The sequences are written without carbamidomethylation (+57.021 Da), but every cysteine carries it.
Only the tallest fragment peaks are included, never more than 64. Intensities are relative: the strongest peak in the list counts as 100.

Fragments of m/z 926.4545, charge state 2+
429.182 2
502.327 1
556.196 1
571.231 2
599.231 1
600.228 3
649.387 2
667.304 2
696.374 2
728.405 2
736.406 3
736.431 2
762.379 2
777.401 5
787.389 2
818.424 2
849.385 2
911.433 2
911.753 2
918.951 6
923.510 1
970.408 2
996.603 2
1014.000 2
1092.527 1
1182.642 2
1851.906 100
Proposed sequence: TDMNHAGEIFSFNLKK
Assignment confidence: 90%
Modified residues: none; Elemental formula: C82H126N22O25S; Calculated monoisotopic mass: 1850.8985 Da; Cleavages seen: 6 of 15; Measured neutral mass: 1850.894 Da
Fragment ions:
1851.906 precursor+
1182.642 y10+
996.603 y8+
571.231 a5+
818.424 y14++
736.431 y6+
599.231 b5+
502.327 y4+

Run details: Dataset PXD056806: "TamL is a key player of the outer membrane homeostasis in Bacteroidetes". Species sampled: Flavobacterium johnsoniae. Experimental condition: medium: CYE medium. enzyme=trypsin. The instrument used was timsTOF Pro.